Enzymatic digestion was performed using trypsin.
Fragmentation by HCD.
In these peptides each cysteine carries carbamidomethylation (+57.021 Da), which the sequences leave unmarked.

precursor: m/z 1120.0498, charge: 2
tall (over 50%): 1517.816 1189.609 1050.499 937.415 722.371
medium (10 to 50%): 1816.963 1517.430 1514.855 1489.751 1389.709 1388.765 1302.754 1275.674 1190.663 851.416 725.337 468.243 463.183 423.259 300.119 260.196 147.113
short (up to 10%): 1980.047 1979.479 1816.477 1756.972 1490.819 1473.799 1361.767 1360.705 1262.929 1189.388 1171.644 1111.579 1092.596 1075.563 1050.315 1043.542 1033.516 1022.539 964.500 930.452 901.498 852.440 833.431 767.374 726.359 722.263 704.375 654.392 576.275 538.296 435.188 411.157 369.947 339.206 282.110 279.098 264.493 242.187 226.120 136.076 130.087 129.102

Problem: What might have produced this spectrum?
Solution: YYRQNPDIPQLEPSDYLK
Chance of being right: 99%

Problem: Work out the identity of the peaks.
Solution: 129.102 = y1-H2O | 130.087 = y1-NH3 | 136.076 = imm. Y | 147.113 = y1 | 226.120 = internal PQ | 242.187 = y2-H2O | 260.196 = y2 | 279.098 = internal DY | 282.110 = internal PSD-H2O | 300.119 = internal PSD | 423.259 = y3 | 463.183 = internal PSDY | 468.243 = internal PQLE | 722.371 = y6 | 725.337 = b5 | 851.416 = y7 | 937.415 = b7 | 964.500 = y8 | 1050.499 = b8 | 1189.609 = y10

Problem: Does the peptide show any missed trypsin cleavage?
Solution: The enzyme failed to cut after R3, giving a count of 1.

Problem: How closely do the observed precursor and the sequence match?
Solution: Using the theoretical m/z of 1120.0551, one obtains an error of -4.8 ppm.

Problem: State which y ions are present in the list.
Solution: y1, y2, y3, y6, y7, y8 and y10.